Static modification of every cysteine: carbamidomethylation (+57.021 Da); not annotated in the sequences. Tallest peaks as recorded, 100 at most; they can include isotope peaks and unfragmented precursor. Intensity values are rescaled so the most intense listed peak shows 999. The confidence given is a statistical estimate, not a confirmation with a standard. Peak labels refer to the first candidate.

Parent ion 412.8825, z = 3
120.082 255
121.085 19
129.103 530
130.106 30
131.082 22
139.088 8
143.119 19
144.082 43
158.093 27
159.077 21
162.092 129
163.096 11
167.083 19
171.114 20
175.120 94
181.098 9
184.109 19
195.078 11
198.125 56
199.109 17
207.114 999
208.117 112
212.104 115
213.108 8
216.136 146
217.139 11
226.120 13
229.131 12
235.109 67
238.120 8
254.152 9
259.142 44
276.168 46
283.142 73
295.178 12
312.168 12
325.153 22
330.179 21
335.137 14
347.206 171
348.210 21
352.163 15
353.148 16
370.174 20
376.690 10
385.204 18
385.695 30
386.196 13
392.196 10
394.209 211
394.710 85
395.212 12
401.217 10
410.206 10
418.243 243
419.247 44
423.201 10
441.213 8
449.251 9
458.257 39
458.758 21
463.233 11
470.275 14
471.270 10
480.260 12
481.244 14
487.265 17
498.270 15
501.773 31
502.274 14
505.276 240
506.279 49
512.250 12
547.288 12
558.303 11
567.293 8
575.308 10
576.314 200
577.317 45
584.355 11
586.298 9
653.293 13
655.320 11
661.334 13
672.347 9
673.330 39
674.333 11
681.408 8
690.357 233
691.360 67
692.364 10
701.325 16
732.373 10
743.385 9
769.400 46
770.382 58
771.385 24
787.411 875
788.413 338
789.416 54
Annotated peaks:
  175.12 y1
  276.17 y2
  347.21 y3
  418.24 y4
  505.28 y5
  576.31 y6
  690.36 y7
  787.41 y8
  394.21 y8²⁺
  458.26 y9²⁺
  501.77 y10²⁺
  575.31 y11²⁺
  235.11 b2
  547.29 b5
  661.33 b6
  732.37 b7
  410.21 b8²⁺
  481.24 b10²⁺
  158.09 y1-NH3
  259.14 y2-NH3
  330.18 y3-NH3
  401.22 y4-NH3
  487.27 y5-H2O
  558.30 y6-H2O
  672.35 y7-H2O
  673.33 y7-NH3
  769.40 y8-H2O
  770.38 y8-NH3
  385.20 y8-H2O²⁺
  385.70 y8-NH3²⁺
  449.25 y9-H2O²⁺
  207.11 a2
  131.08 internal-AS-CO
  159.08 internal-AS
  184.11 internal-PN-CO
  198.13 internal-SK-H2O
  212.10 internal-PN
  216.14 internal-SK
  283.14 internal-PNA
  370.17 internal-PNAS
  441.21 internal-PNASA
  512.25 internal-PNASAA
  120.08 imm F
  121.09 imm F iso1
  208.12 a2 iso1
  213.11 internal-PN iso1
  217.14 internal-SK iso1
  348.21 y3 iso1
  386.20 y8-NH3²⁺ iso1
  394.71 y8²⁺ iso1
  395.21 y8²⁺ iso2
  419.25 y4 iso1
  458.76 y9²⁺ iso1
  502.27 y10²⁺ iso1
  506.28 y5 iso1
  577.32 y6 iso1
  674.33 y7-NH3 iso1
  691.36 y7 iso1
  692.36 y7 iso2
  771.39 y8-NH3 iso1
  788.41 y8 iso1
  789.42 y8 iso2
Putative peptide: SFSKPNASAATR [almost certain, 99%]
Elemental formula: C52H85N17O18 | Error: -0.1 ppm | Intensity explained: 83% | Cleavages seen: 11 of 11 | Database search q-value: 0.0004 | Protein: Glutamate synthase (NADPH) large chain (KsCSTR_24380, Q1Q3W5) | Location: 2-13 | Observed mass: 1235.626 Da | Order taken from the database: none

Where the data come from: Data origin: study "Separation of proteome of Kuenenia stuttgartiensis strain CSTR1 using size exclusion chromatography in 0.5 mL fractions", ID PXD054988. Sample organism: Candidatus Kuenenia stuttgartensis. Recorded for this sample: run type: fraction series; strain: CSTR1; material: cell extract; extract: size exclusion fraction F4 (0.5 mL); fraction: F4. Cleavage enzyme: trypsin. Acquisition details: instrument Orbitrap Fusion, fragmentation HCD.